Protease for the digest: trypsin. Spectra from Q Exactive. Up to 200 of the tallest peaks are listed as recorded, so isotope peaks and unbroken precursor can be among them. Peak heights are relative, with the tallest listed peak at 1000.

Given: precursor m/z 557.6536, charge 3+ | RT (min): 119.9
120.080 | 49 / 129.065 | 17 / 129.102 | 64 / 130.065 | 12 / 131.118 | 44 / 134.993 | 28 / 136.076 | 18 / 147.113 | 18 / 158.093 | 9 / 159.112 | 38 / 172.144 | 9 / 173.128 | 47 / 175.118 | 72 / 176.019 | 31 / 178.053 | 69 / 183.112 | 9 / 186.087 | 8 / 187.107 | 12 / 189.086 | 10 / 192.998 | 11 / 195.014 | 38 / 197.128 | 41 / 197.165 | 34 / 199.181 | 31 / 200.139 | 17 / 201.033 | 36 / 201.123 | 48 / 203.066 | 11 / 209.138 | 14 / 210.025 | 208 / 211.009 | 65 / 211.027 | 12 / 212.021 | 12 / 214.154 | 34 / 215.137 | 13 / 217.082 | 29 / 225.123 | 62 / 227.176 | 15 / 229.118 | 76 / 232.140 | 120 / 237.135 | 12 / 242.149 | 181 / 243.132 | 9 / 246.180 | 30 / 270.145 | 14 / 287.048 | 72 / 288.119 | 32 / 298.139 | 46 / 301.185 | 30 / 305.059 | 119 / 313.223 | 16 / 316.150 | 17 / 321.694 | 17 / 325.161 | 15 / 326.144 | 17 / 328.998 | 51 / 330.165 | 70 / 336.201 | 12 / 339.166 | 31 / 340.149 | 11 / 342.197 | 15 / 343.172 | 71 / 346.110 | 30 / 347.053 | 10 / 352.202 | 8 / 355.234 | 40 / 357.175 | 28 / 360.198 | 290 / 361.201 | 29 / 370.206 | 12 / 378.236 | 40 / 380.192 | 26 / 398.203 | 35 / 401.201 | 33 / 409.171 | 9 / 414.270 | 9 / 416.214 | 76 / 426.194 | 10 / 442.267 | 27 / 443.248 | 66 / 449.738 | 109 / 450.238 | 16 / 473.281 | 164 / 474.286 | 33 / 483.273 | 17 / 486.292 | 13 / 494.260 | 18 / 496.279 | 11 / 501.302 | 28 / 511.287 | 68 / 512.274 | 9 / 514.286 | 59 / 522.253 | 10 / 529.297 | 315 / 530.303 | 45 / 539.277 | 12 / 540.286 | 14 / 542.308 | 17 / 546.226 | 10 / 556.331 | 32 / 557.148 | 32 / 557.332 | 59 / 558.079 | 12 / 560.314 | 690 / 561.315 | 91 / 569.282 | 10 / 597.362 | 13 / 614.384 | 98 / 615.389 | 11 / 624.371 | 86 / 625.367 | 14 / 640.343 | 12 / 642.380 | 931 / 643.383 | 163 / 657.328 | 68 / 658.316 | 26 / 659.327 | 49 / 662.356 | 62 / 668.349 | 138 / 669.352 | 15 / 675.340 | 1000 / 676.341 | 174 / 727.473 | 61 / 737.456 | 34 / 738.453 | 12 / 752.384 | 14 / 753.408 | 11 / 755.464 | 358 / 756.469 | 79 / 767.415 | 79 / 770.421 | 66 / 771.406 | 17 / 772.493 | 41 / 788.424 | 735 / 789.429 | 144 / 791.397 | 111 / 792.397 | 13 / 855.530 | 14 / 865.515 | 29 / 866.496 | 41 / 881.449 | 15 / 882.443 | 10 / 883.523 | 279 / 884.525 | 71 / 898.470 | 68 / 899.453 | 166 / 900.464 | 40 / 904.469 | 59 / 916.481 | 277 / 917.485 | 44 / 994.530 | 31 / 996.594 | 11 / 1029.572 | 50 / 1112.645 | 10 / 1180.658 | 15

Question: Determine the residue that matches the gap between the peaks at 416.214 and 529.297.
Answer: The residue matching the gap of 113.083 is leucine or isoleucine (L/I), residue mass 113.084.

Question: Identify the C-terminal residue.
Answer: Arginine, written R.

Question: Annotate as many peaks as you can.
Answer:
mz,ion
158.093,y1-NH3
172.144,a2
173.128,internal SI-CO
175.118,y1
183.112,b2-NH3
186.087,internal QG
189.086,internal TD-CO
199.181,internal LL-CO
200.139,b2
201.123,internal SI
203.066,internal DS
214.154,internal LQ-CO
217.082,internal TD
227.176,internal LL
229.118,internal DL
232.140,y2
242.149,internal LQ
288.119,internal ATD
298.139,internal LDS-H2O
301.185,b3
316.150,internal LDS
321.694,b6++
330.165,internal TDL
343.172,y3-NH3
355.234,internal LLQ
357.175,internal QLD
360.198,y3
361.201,y3 isotope
378.236,b7++
398.203,b4-H2O
401.201,internal ATDL
416.214,b4
442.267,b8++
443.248,internal TDLL
449.738,y8-H2O++
450.238,y8-H2O++ isotope
473.281,y4
474.286,y4 isotope
501.302,a5
511.287,b5-H2O
512.274,b5-NH3
529.297,b5
530.303,b5 isotope
542.308,y5-H2O
560.314,y5
561.315,y5 isotope
614.384,a6
615.389,a6 isotope
624.371,b6-H2O
642.380,b6
643.383,b6 isotope
657.328,y6-H2O
658.316,y6-NH3
675.340,y6
676.341,y6 isotope
727.473,a7
737.456,b7-H2O
738.453,b7-H2O isotope
755.464,b7
756.469,b7 isotope
788.424,y7
789.429,y7 isotope
855.530,a8
865.515,b8-H2O
866.496,b8-NH3
883.523,b8
884.525,b8 isotope
898.470,y8-H2O
899.453,y8-NH3
900.464,y8-NH3 isotope
916.481,y8
917.485,y8 isotope
1029.572,y9
1180.658,b11-H2O

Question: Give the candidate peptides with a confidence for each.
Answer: KATDLLLQLDSIQGR
Est. probability: 0.99
Also possible: -
Likely interfering peptide: HVVFGQVIEGMEVVK/3 at m/z 557.63, with y1 147.113, b2 237.135, y2 246.180, b3 336.201, b4 483.273, y6 662.356, b6 668.349, b7 767.415, y7 791.397